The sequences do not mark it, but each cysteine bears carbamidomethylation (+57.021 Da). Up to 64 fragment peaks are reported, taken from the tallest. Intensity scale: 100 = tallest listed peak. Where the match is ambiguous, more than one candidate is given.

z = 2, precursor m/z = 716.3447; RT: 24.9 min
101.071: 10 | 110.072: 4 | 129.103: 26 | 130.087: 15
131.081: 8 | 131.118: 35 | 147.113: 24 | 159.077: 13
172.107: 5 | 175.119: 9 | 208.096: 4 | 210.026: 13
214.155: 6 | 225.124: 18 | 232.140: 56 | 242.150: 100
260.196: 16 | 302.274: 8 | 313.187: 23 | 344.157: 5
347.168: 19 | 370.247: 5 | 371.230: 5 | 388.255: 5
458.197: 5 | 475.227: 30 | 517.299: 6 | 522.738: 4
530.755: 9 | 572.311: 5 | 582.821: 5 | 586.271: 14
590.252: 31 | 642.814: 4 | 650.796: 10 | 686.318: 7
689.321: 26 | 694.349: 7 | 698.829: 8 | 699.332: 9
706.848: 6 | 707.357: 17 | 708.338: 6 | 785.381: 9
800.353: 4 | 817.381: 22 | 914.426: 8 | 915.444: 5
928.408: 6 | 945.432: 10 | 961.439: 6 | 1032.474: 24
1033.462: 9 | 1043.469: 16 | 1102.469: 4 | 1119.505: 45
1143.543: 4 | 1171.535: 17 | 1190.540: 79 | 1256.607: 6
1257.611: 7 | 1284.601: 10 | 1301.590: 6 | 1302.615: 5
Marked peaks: 175.12 -> y1 | 232.14 -> y2 | 347.17 -> y3 | 475.23 -> y4 | 590.25 -> y5 | 689.32 -> y6 | 817.38 -> y7 | 945.43 -> y8 | 1032.47 -> y9 | 1119.51 -> y10 | 1190.54 -> y11 | 242.15 -> b2 | 313.19 -> b3 | 458.20 -> y4-17 | 800.35 -> y7-17 | 928.41 -> y8-17 | 1102.47 -> y10-17 | 650.80 -> y12-18(2+) | 225.12 -> b2-17 | 214.16 -> a2 | 131.08 -> int AS-28 | 159.08 -> int AS | 344.16 -> int SQQ | 101.07 -> Imm-Q
Best hit: LQASSQQVDQN[Deamidated]GR (confidence 99%)
Modified residues: deamidation on N11 | Chemical formula: C56H94N20O24 | Precursor mass error: -0.1 ppm | Intensity explained: 60% | Cleavages seen: 11 of 12 | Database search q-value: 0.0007 | Order not shown by the fragments: L1-Q2

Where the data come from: The sample was taken from Ectocarpus siliculosus. The sample: strain: Ec32; material: histones from isolated nuclei; extract: acid-extracted histones, SDS-PAGE gel band, protease digest. Peptides were generated by digestion with trypsin. Acquired on Q Exactive HF-X with HCD.